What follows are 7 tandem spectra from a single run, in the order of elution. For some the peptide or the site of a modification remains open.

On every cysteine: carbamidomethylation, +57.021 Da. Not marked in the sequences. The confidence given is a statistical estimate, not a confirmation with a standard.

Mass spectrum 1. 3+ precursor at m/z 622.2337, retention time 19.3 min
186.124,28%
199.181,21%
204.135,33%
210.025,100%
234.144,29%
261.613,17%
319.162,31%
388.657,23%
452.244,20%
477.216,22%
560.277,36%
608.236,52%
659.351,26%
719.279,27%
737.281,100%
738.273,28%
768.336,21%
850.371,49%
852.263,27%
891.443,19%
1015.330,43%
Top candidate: unassigned

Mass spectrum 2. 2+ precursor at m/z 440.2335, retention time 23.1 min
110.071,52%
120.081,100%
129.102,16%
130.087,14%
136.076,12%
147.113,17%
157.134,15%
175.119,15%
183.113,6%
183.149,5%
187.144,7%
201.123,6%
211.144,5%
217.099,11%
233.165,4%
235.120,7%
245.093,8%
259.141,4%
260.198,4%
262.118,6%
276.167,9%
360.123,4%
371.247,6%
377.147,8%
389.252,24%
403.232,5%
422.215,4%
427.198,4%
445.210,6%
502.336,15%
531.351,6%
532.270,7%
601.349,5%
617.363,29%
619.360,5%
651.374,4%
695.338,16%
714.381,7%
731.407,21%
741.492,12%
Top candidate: ALYELDR
Assignment confidence: likely, 75%
Identified fragments: 136.076 = imm Y, 157.134 = a_2, 175.119 = y_1, 403.232 = y_3, 532.270 = y_4, 695.338 = y_5

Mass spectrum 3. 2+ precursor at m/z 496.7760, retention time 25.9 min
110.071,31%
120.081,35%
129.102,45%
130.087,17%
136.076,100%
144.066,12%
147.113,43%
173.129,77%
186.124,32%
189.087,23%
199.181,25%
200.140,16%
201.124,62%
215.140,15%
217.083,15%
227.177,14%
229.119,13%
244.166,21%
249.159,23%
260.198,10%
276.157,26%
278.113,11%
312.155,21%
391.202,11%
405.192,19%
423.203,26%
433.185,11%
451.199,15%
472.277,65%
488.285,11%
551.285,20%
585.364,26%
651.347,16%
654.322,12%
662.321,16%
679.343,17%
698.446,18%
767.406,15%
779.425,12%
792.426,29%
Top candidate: SLIQFQEK
Assignment confidence: very likely, 90%
PTMs: none
Order not fixed by the main ion series: S1-L2, F5-Q6
Identified fragments: 120.081 = imm F, 129.102 = y_1-18, 130.087 = y_1-17, 147.113 = y_1, 173.129 = a_2, 201.124 = b_2, 276.157 = y_2, 551.285 = y_4, 662.321 = y_5-17, 679.343 = y_5, 792.426 = y_6

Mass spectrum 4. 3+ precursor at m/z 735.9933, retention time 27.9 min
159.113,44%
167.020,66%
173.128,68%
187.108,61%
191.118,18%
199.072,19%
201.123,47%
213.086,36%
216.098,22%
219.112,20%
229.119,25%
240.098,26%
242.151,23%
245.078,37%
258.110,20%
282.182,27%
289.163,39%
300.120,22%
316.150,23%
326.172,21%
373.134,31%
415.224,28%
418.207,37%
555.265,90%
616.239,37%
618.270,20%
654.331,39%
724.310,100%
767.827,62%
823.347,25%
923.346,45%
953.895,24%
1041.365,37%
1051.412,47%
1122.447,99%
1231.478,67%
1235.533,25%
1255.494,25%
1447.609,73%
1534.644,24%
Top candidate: no confident match

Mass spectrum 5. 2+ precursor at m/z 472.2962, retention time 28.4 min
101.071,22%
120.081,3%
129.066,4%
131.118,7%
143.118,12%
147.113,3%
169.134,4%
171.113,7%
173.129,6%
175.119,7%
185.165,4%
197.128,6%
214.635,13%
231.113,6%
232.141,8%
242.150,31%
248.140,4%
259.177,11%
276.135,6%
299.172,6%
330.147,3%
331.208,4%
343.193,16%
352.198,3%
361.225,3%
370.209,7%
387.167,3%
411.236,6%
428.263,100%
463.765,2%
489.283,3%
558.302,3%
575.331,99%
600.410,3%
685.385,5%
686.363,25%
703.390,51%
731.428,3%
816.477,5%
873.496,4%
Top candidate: no confident match

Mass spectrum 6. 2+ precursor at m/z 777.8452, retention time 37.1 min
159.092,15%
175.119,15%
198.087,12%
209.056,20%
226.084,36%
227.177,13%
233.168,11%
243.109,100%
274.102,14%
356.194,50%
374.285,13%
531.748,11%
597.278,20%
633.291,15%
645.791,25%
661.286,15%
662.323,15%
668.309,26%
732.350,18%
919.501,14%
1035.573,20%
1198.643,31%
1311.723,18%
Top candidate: unassigned

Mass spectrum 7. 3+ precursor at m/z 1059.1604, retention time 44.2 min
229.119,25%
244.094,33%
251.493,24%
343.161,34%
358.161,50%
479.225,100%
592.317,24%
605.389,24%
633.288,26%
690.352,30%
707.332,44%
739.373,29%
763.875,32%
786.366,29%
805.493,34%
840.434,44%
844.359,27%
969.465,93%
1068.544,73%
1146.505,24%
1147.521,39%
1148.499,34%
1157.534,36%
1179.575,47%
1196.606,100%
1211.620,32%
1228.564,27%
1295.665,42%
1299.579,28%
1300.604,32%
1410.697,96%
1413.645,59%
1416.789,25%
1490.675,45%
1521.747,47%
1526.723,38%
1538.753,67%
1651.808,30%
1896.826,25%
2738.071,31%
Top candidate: unknown

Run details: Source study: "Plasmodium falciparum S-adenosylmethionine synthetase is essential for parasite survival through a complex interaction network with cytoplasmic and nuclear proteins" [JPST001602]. The proteins were cleaved with trypsin. The experiment used HCD for fragmentation.